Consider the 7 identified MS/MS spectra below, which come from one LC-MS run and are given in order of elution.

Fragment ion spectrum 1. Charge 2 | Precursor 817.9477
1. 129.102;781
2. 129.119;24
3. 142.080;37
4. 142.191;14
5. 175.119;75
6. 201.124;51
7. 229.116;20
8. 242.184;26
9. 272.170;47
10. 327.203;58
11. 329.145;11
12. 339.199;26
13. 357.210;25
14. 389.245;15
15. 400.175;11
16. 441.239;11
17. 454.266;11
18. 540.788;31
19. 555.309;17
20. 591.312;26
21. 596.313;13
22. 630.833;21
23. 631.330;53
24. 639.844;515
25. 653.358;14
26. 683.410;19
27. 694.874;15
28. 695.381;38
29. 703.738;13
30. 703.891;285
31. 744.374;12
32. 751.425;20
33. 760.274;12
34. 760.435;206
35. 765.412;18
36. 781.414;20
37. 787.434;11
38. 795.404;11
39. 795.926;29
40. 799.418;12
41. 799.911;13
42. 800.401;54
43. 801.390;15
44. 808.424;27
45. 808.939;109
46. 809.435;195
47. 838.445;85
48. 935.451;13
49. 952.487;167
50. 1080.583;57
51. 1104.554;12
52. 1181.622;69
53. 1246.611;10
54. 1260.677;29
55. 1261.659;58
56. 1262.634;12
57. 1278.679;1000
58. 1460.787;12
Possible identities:
* DLKPTKNGQTYTIR (prob. 0.99)
Mods: none
Calculated mass: 1633.8788 Da
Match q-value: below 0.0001
Labelled peaks:
y1 175.12
a2 201.12
b2 229.12
int(LK) 242.18
int(KPT) 327.20
b3-H2O 339.20
b3 357.21
y3 389.25
b4 454.27
y9^2+ 540.79
b5 555.31
y10^2+ 591.31
y11-H2O^2+ 630.83
y11-NH3^2+ 631.33
y11^2+ 639.84
y5 653.36
b6 683.41
y12-H2O^2+ 694.87
y12-NH3^2+ 695.38
y12^2+ 703.89
y13-H2O^2+ 751.43
y13^2+ 760.44
y6 781.41
parent-H2O^2+ 808.94
parent-NH3^2+ 809.44
y7 838.45
y8-NH3 935.45
y8 952.49
y9 1080.58
y10 1181.62
y11-H2O 1260.68
y11-NH3 1261.66
y11 1278.68
b13 1460.79

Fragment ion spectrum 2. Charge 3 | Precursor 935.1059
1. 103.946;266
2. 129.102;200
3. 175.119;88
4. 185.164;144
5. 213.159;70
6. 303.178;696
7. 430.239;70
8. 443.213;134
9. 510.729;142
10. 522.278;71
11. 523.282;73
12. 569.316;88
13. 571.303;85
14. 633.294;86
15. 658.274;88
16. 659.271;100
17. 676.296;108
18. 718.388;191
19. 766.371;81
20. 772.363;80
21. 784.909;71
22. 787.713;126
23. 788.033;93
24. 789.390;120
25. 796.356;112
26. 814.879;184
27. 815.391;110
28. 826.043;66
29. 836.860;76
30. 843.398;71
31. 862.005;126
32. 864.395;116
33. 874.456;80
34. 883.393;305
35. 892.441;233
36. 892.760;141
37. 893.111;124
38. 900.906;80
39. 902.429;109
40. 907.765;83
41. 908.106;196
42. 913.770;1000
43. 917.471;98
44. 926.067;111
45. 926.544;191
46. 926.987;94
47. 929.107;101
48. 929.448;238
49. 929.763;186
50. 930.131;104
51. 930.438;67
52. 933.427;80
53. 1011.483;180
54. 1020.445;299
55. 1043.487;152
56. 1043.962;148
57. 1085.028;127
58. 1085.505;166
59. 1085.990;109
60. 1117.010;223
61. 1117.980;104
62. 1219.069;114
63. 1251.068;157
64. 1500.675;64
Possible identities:
* VLDDKFGVEKGM(+15.99)M(+15.99)STIHSYTNDQR (prob. 0.99)
Mods: oxidation on M12 and oxidation on M13
Calculated mass: 2802.2953 Da
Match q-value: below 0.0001
Labelled peaks:
y1 175.12
a2 185.16
b2 213.16
y2 303.18
b4 443.21
y8^2+ 510.73
b5 571.30
y5 633.29
b6 718.39
y6 796.36
y21^3+ 826.04
y14^2+ 836.86
b8 874.46
y7 883.39
b16^2+ 892.44
y15^2+ 900.91
parent-CH4SO^3+ 913.77
parent-H2O^3+ 929.11
parent-NH3^3+ 929.45
y8 1020.45
y18^2+ 1043.49
b19^2+ 1085.99
y19^2+ 1117.01
b22^2+ 1251.07

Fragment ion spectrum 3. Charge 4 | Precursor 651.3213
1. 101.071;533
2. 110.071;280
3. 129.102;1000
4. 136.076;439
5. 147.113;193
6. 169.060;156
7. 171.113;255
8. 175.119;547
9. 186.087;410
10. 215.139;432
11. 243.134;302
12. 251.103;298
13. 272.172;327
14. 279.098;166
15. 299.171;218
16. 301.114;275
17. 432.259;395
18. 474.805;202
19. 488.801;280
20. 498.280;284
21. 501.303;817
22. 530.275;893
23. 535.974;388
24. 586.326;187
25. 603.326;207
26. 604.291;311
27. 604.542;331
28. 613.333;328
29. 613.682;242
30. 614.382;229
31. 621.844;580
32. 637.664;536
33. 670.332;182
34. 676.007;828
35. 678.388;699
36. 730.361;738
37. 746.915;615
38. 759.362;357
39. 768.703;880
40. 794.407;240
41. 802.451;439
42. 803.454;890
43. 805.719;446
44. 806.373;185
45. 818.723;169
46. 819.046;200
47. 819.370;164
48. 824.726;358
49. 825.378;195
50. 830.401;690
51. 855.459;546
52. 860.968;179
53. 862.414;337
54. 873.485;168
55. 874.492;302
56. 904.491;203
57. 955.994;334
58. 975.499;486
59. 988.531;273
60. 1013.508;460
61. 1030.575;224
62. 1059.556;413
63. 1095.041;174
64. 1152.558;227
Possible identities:
* LGQDYDCSDIHLAVNSRPTWRR (prob. 0.99)
Mods: none
Calculated mass: 2601.2507 Da
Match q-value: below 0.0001
Labelled peaks:
Imm-Q 101.07
Imm-H 110.07
Imm-Y 136.08
b2 171.11
y1 175.12
int(GQ) 186.09
int(DY-CO) 251.10
int(DY) 279.10
b3 299.17
int(GQD) 301.11
y12^3+ 498.28
y13^3+ 535.97
y9^2+ 586.33
y15^3+ 603.33
y10-NH3^2+ 613.33
y10^2+ 621.84
y16^3+ 637.66
y17^3+ 676.01
y11^2+ 678.39
y18^3+ 730.36
y12^2+ 746.92
y19^3+ 768.70
y13^2+ 803.45
y21^3+ 830.40
y14^2+ 860.97
y15^2+ 904.49
y16^2+ 955.99
y17^2+ 1013.51
y18^2+ 1095.04
y19^2+ 1152.56

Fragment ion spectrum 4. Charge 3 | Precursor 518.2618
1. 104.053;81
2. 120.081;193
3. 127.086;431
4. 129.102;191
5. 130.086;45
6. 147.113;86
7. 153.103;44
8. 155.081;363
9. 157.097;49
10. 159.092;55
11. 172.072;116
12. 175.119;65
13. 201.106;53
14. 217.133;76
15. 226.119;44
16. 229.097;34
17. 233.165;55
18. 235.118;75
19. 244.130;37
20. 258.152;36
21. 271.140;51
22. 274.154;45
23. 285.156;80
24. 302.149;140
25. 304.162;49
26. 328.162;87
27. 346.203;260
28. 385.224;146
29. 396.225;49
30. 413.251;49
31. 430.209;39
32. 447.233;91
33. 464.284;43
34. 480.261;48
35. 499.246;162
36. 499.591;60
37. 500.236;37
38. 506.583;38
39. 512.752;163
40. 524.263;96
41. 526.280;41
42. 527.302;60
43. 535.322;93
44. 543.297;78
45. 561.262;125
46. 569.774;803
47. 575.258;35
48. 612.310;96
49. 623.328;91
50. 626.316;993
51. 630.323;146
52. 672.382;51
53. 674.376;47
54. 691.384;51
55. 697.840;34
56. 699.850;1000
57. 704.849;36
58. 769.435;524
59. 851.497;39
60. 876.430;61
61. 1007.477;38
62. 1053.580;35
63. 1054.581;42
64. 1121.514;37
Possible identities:
* GPFLNMSDFVNRR (prob. 0.99)
Mods: none
Calculated mass: 1551.7616 Da
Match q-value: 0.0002
Labelled peaks:
Imm-M 104.05
Imm-F 120.08
a2 127.09
b2 155.08
y1 175.12
a3 274.15
b3 302.15
y5^2+ 346.20
y7^2+ 447.23
y8^2+ 512.75
y4-NH3 527.30
y9-NH3^2+ 561.26
y9^2+ 569.77
y10^2+ 626.32
y5-NH3 674.38
y11^2+ 699.85
y7-NH3 876.43
y8-NH3 1007.48
y9-NH3 1121.51
Probably co-isolated: DKWLSPMGVNGIPHAFAVK (4+), giving y1 147.11, b2 244.13, b3 430.21, y4 464.28, y5 535.32, b5 630.32, y6 672.38, y7 769.44, y10 1053.58

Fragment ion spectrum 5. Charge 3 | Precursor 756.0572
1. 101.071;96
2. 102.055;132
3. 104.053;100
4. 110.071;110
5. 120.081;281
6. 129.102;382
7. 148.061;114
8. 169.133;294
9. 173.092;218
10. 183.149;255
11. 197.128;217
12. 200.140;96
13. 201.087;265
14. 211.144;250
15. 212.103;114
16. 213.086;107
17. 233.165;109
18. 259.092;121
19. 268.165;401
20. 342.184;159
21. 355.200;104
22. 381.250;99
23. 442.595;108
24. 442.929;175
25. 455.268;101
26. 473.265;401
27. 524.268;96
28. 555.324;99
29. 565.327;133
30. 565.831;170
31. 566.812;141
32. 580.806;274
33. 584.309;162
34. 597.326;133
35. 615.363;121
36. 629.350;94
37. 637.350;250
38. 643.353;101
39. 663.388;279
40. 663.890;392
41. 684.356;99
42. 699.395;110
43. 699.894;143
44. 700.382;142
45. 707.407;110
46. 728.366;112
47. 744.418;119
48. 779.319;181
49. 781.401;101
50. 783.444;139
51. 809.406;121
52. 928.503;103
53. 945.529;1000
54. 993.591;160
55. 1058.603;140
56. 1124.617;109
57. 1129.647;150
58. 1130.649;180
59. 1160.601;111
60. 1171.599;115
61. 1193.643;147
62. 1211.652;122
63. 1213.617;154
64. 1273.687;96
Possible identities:
* RGKDISDQFLILTPDFSGQE (prob. 0.90)
Mods: none
Calculated mass: 2265.1277 Da
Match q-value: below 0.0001
Labelled peaks:
Imm-Q 101.07
Imm-E 102.06
Imm-F 120.08
y1 148.06
y2-NH3 259.09
b9^2+ 524.27
b10^2+ 580.81
b11^2+ 637.35
b13^2+ 744.42
y7 779.32
b10 1160.60
b11 1273.69

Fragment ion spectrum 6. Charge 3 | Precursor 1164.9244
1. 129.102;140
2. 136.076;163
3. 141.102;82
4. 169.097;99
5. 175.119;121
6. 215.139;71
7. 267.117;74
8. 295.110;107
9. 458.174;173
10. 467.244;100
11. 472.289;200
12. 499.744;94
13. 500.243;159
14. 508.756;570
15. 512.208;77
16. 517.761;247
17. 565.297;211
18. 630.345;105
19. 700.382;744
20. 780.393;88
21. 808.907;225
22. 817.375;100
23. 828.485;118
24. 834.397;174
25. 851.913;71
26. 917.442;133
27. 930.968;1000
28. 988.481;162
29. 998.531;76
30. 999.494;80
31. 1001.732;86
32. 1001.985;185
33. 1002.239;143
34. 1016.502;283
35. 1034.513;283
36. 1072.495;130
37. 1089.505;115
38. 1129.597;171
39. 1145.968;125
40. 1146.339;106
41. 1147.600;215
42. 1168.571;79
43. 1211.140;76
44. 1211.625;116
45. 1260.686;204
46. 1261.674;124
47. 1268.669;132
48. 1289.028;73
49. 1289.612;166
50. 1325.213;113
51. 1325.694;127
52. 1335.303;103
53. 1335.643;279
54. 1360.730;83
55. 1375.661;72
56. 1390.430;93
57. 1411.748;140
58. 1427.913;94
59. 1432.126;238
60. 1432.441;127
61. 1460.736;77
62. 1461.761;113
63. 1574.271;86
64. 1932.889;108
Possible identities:
* MYYITTAIDYTNGPPHIGHAYEKVLADVLAR (prob. 0.90)
Mods: none
Calculated mass: 3491.7548 Da
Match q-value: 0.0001
Labelled peaks:
Imm-Y 136.08
y1 175.12
a2 267.12
b2 295.11
b3 458.17
y11-NH3^2+ 630.35
b9 1072.50
y21^2+ 1129.60
y22^2+ 1211.14
y23^2+ 1268.67
y24^2+ 1325.21
y25^2+ 1360.73
b26^2+ 1460.74
y27^2+ 1461.76

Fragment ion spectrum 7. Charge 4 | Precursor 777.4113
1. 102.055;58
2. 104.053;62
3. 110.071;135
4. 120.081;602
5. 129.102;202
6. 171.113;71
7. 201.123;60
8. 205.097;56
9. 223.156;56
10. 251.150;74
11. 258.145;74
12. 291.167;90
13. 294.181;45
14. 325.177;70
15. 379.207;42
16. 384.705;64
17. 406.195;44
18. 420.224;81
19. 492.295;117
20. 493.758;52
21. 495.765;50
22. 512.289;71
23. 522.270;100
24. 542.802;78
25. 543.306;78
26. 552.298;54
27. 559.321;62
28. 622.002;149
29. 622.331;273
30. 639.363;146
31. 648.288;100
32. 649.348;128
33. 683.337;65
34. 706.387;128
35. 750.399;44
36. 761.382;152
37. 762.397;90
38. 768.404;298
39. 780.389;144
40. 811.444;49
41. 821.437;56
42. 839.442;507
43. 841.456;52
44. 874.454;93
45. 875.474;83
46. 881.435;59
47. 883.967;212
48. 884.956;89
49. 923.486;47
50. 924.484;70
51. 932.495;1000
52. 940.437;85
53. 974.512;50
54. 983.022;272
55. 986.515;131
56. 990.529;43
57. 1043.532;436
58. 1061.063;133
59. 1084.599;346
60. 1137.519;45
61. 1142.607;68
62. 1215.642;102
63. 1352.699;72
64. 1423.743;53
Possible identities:
* HIQLFEAFGVTPPVFAHMPLILNQDGSK (prob. 0.99)
Mods: none
Calculated mass: 3105.6110 Da
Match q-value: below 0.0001
Labelled peaks:
Imm-E 102.06
Imm-M 104.05
Imm-H 110.07
Imm-F 120.08
y1-H2O 129.10
int(VT) 201.12
int(FG) 205.10
a2 223.16
b2 251.15
int(GVT) 258.15
y3 291.17
int(PPV) 294.18
b3 379.21
b6^2+ 384.71
y4 406.20
b7^2+ 420.22
b4 492.30
b8^2+ 493.76
int(PPVFA) 512.29
b9^2+ 522.27
y10^2+ 542.80
y10^2+ isotope 543.31
y17^3+ 622.00
b11^2+ 622.33
b5 639.36
y6 648.29
int(PPVFAH) 649.35
int(PVFAHM) 683.34
b6-H2O 750.40
y7 761.38
b6 768.40
a7 811.44
b7-H2O 821.44
b7 839.44
y8 874.45
y16^2+ 883.97
y17-H2O^2+ 923.49
y17^2+ 932.50
y18-NH3^2+ 974.51
y18^2+ 983.02
b8 986.52
y27^3+ 990.53
b9 1043.53
y20^2+ 1061.06
y10 1084.60
b10 1142.61
y11 1215.64
y12 1352.70
y13 1423.74

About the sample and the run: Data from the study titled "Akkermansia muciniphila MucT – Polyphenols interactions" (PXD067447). Source species: Akkermansia muciniphila ATCC BAA-835. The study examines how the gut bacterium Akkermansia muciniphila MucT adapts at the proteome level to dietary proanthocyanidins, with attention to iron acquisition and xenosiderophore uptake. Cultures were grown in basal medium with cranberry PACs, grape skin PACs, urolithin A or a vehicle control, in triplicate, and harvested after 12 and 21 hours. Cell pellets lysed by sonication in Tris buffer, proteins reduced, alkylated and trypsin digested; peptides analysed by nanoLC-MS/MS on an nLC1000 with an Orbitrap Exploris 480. Recorded for this sample: strain: MucT (ATCC BAA-835); material: cells; medium: basal medium; treatment: vehicle control; time: 12 h. The digest was prepared with trypsin. Note that the data were acquired on Orbitrap Exploris 480 with HCD fragmentation.